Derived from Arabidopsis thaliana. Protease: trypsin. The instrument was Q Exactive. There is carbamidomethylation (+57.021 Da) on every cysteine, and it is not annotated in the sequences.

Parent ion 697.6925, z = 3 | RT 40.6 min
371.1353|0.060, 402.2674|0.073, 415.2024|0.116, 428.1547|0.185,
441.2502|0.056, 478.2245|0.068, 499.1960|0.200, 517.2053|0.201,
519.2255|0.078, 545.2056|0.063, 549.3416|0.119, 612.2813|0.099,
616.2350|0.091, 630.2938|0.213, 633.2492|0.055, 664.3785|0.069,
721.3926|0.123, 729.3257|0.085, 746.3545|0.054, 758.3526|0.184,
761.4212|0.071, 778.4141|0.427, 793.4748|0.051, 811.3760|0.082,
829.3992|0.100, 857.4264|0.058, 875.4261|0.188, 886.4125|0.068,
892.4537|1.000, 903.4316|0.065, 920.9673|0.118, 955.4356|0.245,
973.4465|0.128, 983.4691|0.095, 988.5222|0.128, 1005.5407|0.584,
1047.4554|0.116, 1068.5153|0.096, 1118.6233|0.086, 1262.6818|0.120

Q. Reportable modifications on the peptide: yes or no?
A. No, there is none to report.

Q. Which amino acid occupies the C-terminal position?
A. Lysine, written K.

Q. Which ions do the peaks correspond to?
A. y4 at 402.2674, y5 at 549.3416, y7 at 721.3926, y8 at 778.4141, y9 at 892.4537, y10 at 1005.5407, y11 at 1118.6233, y13 at 1262.6818, b5 at 517.2053, b6 at 630.2938, b7 at 758.3526, b8 at 829.3992, b9 at 886.4125, b10 at 973.4465, y9-17 at 875.4261, y10-17 at 988.5222, b3-18 at 371.1353, b5-18 at 499.1960, b6-18 at 612.2813, b8-18 at 811.3760, b10-18 at 955.4356, b11-18 at 1068.5153

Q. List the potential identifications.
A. ECVGALQAGSLLNGGDFAAIK (confident)

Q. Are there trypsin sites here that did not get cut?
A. None were missed.

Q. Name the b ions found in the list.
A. b5, b6, b7, b8, b9 and b10.